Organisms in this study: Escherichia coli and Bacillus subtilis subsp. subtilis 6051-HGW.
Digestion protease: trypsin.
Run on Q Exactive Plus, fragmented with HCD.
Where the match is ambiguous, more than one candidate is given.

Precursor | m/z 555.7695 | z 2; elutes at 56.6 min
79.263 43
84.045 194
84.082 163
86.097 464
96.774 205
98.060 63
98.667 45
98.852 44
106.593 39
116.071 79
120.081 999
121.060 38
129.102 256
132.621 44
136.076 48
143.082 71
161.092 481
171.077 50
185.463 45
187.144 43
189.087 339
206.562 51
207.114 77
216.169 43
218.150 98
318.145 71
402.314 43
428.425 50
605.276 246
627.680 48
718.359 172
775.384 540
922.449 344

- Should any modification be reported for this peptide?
  No reportable modification.

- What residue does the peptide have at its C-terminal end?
  Lysine, written K.

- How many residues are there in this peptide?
  Residues: 10.

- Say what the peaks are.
  84.045 imm E-18
84.082 imm K-17
86.097 imm L/I
120.081 imm F
129.102 y1-18
161.092 a2
171.077 b2-18
189.087 b2
218.150 y2
318.145 b3-18
605.276 y5
718.359 y6
775.384 y7
922.449 y8

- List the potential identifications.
  TSFGLEEEAK - 99%

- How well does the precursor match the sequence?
  m/z calculated: 555.7693. Resulting error: +0.3 ppm.